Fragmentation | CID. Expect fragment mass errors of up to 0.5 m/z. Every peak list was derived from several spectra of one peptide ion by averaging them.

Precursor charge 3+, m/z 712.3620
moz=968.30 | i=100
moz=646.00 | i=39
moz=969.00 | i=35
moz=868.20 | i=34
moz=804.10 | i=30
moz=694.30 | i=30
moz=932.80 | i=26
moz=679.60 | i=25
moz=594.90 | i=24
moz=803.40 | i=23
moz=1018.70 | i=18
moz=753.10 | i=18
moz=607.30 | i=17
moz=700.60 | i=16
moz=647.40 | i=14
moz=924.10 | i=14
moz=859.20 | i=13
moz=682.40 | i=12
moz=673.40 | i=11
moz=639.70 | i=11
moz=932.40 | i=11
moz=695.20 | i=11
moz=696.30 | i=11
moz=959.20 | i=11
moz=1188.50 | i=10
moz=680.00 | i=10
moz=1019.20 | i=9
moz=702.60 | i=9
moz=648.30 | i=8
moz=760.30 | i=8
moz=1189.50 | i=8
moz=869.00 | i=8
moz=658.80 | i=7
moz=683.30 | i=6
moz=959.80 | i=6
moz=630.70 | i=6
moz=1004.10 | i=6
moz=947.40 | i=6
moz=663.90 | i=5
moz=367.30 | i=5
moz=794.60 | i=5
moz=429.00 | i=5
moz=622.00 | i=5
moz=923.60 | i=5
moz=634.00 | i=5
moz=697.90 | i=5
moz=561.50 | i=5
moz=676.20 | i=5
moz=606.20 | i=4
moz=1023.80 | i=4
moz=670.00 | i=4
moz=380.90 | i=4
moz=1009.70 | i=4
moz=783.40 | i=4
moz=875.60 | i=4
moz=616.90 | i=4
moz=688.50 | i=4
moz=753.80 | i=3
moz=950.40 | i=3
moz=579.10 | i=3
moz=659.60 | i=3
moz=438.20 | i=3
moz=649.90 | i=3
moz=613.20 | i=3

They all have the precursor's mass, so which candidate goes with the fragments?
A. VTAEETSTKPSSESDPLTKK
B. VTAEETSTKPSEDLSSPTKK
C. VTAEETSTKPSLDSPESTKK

B
Matched b and y ion counts: 11 for A, 18 for B and 12 for C.

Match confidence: 99%
Fragment matches: y18²⁺ 968.30, y18³⁺ 646.00, y16²⁺ 868.20, y17²⁺ 932.80, y19³⁺ or b13-H2O²⁺ 679.60, y11²⁺ 594.90, y15²⁺ 803.40, y19²⁺ 1018.70, y14²⁺ 753.10, y6 647.40, y18-H2O²⁺ 959.20, y11 1188.50, y11 M+1 1189.50, y12²⁺ 658.80, b9 947.40, y8 875.60, b13²⁺ 688.50, b6-H2O 613.20